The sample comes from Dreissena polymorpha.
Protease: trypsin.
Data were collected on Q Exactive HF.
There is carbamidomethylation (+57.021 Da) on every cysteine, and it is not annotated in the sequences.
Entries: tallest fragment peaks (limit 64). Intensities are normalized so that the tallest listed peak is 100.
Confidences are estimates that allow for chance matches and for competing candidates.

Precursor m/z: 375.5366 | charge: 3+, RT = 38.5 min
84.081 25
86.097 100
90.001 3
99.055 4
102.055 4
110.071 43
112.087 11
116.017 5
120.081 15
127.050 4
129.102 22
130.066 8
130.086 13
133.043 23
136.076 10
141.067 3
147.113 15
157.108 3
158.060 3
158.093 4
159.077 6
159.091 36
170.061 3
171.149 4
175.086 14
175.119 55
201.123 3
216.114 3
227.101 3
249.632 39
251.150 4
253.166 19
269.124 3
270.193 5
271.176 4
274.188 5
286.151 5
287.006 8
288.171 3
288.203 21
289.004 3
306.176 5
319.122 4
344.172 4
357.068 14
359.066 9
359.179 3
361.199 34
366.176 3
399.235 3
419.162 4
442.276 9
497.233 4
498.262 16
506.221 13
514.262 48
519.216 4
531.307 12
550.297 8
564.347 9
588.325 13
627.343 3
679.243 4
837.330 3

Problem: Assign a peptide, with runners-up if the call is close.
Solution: REIDLHWR (confident, 99%)

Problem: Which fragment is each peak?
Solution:
86.097  immonium L/I
102.055  immonium E
110.071  immonium H
112.087  immonium R-NH3
157.108  y1-H2O
158.093  y1-NH3
159.091  immonium W
175.119  y1
249.632  y3 2+
251.150  internal-LH
269.124  b2-NH3
286.151  b2
306.176  y4 2+
344.172  y2-NH3
361.199  y2
366.176  internal-DLH
399.235  b3
497.233  b4-NH3
498.262  y3
514.262  b4
627.343  b5

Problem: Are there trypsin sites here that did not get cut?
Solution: Count: 1. Location: after R1.

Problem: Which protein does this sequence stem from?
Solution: non-specific serine/threonine protein kinase (DPMN_005434, A0A9D4MQ90), residues 64 to 71.

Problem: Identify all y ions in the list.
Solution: y1, y2, y3 and y4.